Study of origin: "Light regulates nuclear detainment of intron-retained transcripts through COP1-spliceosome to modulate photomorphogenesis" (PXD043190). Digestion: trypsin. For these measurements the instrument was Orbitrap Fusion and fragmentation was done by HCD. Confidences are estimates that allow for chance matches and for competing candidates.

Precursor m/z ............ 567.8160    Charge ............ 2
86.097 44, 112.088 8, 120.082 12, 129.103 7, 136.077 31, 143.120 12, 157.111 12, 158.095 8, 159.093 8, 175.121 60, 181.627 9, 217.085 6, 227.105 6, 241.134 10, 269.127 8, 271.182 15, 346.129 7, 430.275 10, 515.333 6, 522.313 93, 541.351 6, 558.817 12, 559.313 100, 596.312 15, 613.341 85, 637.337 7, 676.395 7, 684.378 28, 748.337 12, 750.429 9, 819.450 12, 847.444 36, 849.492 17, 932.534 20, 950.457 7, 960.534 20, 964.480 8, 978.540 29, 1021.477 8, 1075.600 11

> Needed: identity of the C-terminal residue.
Arginine (R)

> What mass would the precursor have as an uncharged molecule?
1133.617 Da; that is (m/z − 1.00728) times 2.

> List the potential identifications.
#1 REVLDAYLR 99%

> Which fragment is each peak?
ion	m/z
y(1)	175.12
y(4)	522.31
y(5)	637.34
y(6)	750.43
y(7)	849.49
y(8)	978.54
b(5)	613.34
b(6)	684.38
b(7)	847.44
b(8)	960.53
y(1)-H2O	157.11
y(1)-NH3	158.10
y(2)-NH3	271.18
b(2)-NH3	269.13
b(5)-NH3	596.31
a(7)	819.45
a(8)	932.53
precursor-H2O^2+	558.82
precursor-NH3^2+	559.31
imm. L/I	86.10
imm. R-NH3	112.09
imm. Y	136.08

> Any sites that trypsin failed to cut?
The peptide has 1, after R1.

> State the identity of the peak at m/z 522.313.
Ion y(4) is the peak at m/z 522.313: the last 4 residues (AYLR), charge 1+.

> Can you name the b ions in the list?
b5, b6, b7 and b8.

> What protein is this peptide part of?
Geranylgeranyl diphosphate reductase, chloroplastic (CHLP, Q9CA67), residues 147 to 155.